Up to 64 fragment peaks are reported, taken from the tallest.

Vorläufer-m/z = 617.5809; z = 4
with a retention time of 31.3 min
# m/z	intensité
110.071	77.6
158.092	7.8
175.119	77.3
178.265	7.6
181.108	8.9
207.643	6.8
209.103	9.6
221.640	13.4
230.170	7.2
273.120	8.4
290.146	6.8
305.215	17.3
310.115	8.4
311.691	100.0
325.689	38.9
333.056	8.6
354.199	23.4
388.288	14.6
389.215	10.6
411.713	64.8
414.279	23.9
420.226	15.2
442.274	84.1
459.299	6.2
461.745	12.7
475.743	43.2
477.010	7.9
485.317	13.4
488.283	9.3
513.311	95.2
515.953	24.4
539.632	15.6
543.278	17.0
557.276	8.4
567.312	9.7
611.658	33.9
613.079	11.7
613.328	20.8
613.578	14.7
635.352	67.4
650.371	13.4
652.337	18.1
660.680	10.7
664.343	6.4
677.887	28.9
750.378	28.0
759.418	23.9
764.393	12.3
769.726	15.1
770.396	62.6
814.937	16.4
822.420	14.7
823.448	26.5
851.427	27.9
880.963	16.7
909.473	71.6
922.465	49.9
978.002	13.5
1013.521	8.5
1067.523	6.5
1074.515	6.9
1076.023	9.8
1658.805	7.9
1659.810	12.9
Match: (tmtpro)-HAHGDQYK(tmtpro)ATDFVVDR
Estimated probability: 99%
Molecular formula: C97[13C]14H169N27[15N]4O32 | Calculated monoisotopic mass: 2466.2901 Da | Precursor error: +1.8 ppm | Share of listed intensity explained: 77% | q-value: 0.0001 | Protein: Isocitrate dehydrogenase [NADP], mitochondrial (Idh2, P54071)
Assignments: immonium H (110.071), y1-NH3 (158.092), y1 (175.119), AH-CO internal (181.108), AH internal (209.103), b1++ (221.640), y2-NH3 (273.120), y2 (290.146), cleaved tag (305.215), HGD internal (310.115), b3++ (325.689), b4++ (354.199), y3 (389.215), b5++ (411.713), a1 (414.279), b1 (442.274), b6++ (475.743), a2 (485.317), y4 (488.283), b2 (513.311), b8+++ (515.953), b9+++ (539.632), b7++ (557.276), b11+++ (611.658), precursor-H2O++++ (613.079), precursor-NH3++++ (613.328), precursor-NH3++++ isotope (613.578), y5 (635.352), b3 (650.371), y14+++ (652.337), b12+++ (660.680), y9++ (677.887), y6 (750.378), y10++ (759.418), y11-NH3++ (814.937), b5 (822.420), y11++ (823.448), y7 (851.427), y12++ (880.963), y13++ (909.473), y8 (922.465), y14++ (978.002), y15++ (1013.521)

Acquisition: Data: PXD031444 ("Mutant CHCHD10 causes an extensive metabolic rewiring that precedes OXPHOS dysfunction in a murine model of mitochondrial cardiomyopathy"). Biological source: Mus musculus. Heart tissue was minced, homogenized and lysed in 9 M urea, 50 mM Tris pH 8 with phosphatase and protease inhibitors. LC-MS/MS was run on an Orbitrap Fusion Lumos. The protease here was trypsin. The spectra come from Orbitrap Fusion Lumos, and fragmentation was by HCD.